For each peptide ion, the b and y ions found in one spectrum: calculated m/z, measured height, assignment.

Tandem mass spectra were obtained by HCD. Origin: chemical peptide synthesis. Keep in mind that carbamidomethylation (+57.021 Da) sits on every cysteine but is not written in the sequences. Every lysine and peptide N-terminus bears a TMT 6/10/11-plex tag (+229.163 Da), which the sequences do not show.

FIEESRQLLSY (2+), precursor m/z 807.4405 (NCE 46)
182.081 21 y1
269.113 15 y2
377.239 100 b1
490.323 57 b2
496.274 17 b6^2+
560.303 3 b7^2+
616.845 2 b8^2+
619.365 66 b3
673.388 1 b9^2+
748.408 52 b4
779.441 4 y6
835.440 19 b5
866.473 12 y7
991.541 11 b6
995.516 5 y8
1124.558 4 y9
1232.684 1 b8
1237.642 3 y10

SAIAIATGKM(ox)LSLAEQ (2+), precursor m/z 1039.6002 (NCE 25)
147.076 2 y1
276.119 3 y2
317.202 6 b1
347.156 3 y3
388.239 10 b2
460.240 3 y4
501.323 28 b3
547.272 4 y5
572.361 23 b4
636.408 4 b9^2+
660.356 3 y6
685.445 33 b5
709.926 6 b10^2+
756.482 19 b6
766.468 18 b11^2+
807.392 3 y7
809.984 19 b12^2+
857.529 22 b7
866.526 39 b13^2+
902.044 57 b14^2+
914.551 3 b8
966.566 100 b15^2+
1164.650 2 y8
1221.671 7 y9
1271.809 4 b9
1322.719 7 y10
1393.756 10 y11
1506.840 4 y12
1531.928 2 b11
1577.877 5 y13

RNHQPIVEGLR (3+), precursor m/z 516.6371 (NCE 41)
175.119 87 y1
193.639 9 b1^2+
250.661 11 b2^2+
288.203 4 y2
319.190 49 b3^2+
345.224 39 y3
383.220 39 b4^2+
386.271 9 b1
392.240 5 y7^2+
431.746 28 b5^2+
488.288 33 b6^2+
500.314 9 b2
537.822 14 b7^2+
573.336 46 y5
602.343 17 b8^2+
630.854 18 b9^2+
637.373 20 b3
686.420 23 y6
765.432 15 b4
783.472 100 y7
911.531 7 y8
1048.590 6 y9
1162.633 2 y10

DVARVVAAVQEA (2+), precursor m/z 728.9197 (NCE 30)
219.098 2 y2
345.197 13 b1
347.156 9 y3
435.274 6 b6^2+
444.266 4 b2
446.225 2 y4
470.793 6 b7^2+
506.311 17 b8^2+
555.845 29 b9^2+
619.875 74 b10^2+
671.404 2 b4
684.396 100 b11^2+
770.472 2 b5
869.541 4 b6
940.578 5 b7
1011.615 10 b8
1013.574 4 y10
1110.683 17 b9
1112.642 7 y11
1238.742 7 b10

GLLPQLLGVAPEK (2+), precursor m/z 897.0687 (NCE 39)
287.192 22 b1
376.276 41 y1
400.276 97 b2
505.318 3 y2
513.360 100 b3
602.371 91 y3
610.413 2 b4
640.892 1 y10^2+
673.408 43 y4
738.471 23 b5
772.477 7 y5
829.498 29 y6
851.555 20 b6
942.582 15 y7
964.639 12 b7
1021.661 14 b8
1055.666 6 y8
1120.729 11 b9
1183.725 2 y9
1191.766 8 b10
1280.778 24 y10
1393.862 2 y11

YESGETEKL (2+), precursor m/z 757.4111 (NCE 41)
393.234 74 b1
489.360 73 y2
522.276 100 b2
609.308 39 b3
618.402 33 y3
666.330 37 b4
691.864 14 b8^2+
719.450 53 y4
795.372 93 b5
848.493 11 y5
896.420 39 b6
905.514 24 y6
992.546 49 y7
1025.463 50 b7
1121.589 25 y8

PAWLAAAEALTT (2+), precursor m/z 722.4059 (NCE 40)
120.066 9 y1
221.113 16 y2
398.260 29 b2
584.339 55 b3
697.423 83 b4
768.461 100 b5
839.498 75 b6
910.535 42 b7
1039.577 35 b8
1110.615 15 b9

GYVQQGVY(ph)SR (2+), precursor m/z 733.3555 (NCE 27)
175.119 59 y1
262.151 15 y2
287.192 27 b1
450.255 61 b2
505.181 33 y3
549.323 100 b3
661.271 75 y5
677.382 71 b4
805.441 77 b5
862.462 24 b6
961.530 63 b7
1016.456 34 y8
1291.592 17 b9

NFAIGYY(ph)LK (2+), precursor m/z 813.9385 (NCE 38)
344.213 88 b1
376.276 73 y1
489.360 24 y2
491.282 68 b2
562.319 100 b3
675.403 40 b4
732.424 26 b5
895.488 18 b6
952.474 36 y5
1065.558 11 y6
1136.595 7 y7
1138.517 6 b7
1251.601 3 b8
1283.664 4 y8